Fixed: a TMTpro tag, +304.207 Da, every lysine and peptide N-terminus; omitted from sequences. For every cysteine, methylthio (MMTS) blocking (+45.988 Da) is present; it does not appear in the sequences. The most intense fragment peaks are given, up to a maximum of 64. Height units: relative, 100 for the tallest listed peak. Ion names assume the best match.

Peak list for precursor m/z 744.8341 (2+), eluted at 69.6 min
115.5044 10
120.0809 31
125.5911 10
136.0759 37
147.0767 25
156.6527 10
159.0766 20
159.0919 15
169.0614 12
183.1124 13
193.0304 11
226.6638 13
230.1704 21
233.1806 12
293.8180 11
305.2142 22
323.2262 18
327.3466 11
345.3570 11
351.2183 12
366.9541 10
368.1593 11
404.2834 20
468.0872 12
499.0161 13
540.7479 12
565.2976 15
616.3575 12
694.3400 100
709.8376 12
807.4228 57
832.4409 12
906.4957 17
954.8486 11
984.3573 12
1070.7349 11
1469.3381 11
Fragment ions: [(147.0767, "y2 +GA"), (565.2976, "b2 +ME"), (694.3400, "b3 +E"), (807.4228, "b4 +I"), (906.4957, "b5 +V"), (305.2142, "cleaved tag")]
Leading candidate: MEEIVEGCTGA (0.99)
Elemental formula: C54[13C]7H102N12[15N]2O22S3; Precursor mass error: -6.3 ppm; Precursor neutral mass: 1487.654 Da; Peptide ends: one end was not made by the enzyme

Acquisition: In terms of species, the sample is from Homo sapiens. Sample conditions: strain: LNCaP; material: nuclear lysate. The digestion used trypsin. Fragment spectra were generated by HCD and measured on Orbitrap Exploris 480.